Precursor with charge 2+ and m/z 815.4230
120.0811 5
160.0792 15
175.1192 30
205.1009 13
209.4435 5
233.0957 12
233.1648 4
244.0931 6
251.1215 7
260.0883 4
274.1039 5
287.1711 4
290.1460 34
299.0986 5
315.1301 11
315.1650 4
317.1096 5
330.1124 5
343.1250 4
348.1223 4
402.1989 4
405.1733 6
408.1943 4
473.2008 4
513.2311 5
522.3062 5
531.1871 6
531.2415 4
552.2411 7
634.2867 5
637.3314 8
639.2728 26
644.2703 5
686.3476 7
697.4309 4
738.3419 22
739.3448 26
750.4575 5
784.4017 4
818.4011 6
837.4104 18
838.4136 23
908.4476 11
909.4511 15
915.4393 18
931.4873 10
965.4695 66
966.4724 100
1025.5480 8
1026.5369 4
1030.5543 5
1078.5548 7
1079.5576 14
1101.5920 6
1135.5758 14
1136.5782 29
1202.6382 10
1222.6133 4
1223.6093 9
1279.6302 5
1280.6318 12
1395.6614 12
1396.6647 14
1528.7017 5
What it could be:
1. QDAITAVINSADVQGK - highly likely
PTMs: none | Elemental formula: C68H116N20O26 | Mass error: -3.4 ppm | Bond coverage: 7 of 15 | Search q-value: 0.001 | Protein's organism: Synechocystis sp. | Observed mass: 1628.831 Da
Fragment matches: 818.4011: y8, 931.4873: y9, 1030.5543: y10, 1101.5920: y11, 1202.6382: y12, 244.0931: b2, 315.1301: b3, 315.1650: y3-NH3, 686.3476: y7-H2O

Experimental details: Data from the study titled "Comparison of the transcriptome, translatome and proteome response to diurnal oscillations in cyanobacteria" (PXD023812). Species of origin: Synechocystis sp. PCC 6803 substr. GT-I. Enzymatic digestion was performed using trypsin. MS2 spectra: HCD, acquired on Q Exactive HF.